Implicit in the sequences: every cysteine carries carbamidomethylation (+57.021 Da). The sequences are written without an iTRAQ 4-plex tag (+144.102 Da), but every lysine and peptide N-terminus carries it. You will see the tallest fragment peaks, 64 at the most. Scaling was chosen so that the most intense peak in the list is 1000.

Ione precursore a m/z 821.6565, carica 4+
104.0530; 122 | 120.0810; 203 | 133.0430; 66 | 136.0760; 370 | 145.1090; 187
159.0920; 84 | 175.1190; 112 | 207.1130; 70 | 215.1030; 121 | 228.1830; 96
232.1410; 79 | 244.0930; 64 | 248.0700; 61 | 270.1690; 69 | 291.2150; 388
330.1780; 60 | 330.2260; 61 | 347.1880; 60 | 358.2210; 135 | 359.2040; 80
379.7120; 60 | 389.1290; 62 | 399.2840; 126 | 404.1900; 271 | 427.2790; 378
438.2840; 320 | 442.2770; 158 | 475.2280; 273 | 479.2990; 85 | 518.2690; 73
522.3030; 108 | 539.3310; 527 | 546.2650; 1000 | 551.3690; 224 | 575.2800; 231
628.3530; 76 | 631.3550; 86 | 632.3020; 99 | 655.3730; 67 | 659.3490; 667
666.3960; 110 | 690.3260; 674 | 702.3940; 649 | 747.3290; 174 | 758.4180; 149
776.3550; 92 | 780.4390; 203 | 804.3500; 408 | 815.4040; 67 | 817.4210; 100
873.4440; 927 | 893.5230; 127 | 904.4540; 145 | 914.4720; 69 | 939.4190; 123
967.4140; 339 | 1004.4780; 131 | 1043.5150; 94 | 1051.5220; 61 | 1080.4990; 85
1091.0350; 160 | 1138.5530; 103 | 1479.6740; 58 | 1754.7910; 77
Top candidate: SGDAAIVDMVPGKPMCVESFSDYPPLGR, probability 99%
Intensity explained: 62%; Bonds covered: 18 of 27; Precursor neutral mass: 3282.597 Da
Peak labels:
- 104.0530: M immonium
- 120.0810: F immonium
- 133.0430: C(cam) immonium
- 136.0760: Y immonium
- 145.1090: intact tag
- 175.1190: y(1)
- 215.1030: internal VD
- 232.1410: b(1)
- 244.0930: internal GDA
- 270.1690: y(5)^2+
- 330.2260: internal GK
- 389.1290: internal PMC
- 404.1900: b(3)
- 427.2790: internal PGK
- 442.2770: y(4)
- 475.2280: b(4)
- 518.2690: a(5)
- 522.3030: y(5)-NH3
- 539.3310: y(5)
- 546.2650: b(5)
- 631.3550: a(6)
- 655.3730: internal PGKPM
- 659.3490: b(6)
- 702.3940: y(6)
- 758.4180: b(7)
- 815.4040: internal PGKPMC
- 817.4210: y(7)
- 873.4440: b(8)
- 904.4540: y(8)
- 1004.4780: b(9)
- 1051.5220: y(9)
- 1091.0350: y(18)^2+
- 1138.5530: y(10)
- 1754.7910: y(15)

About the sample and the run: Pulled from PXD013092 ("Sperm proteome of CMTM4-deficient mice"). The sample was sourced from Mus musculus. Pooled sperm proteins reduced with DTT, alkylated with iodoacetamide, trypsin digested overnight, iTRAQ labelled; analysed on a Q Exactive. Recorded for this sample: material: sperm; itraq mix: Cmtm4 knockout and wild type. Enzyme: trypsin. Spectrometer: Q Exactive.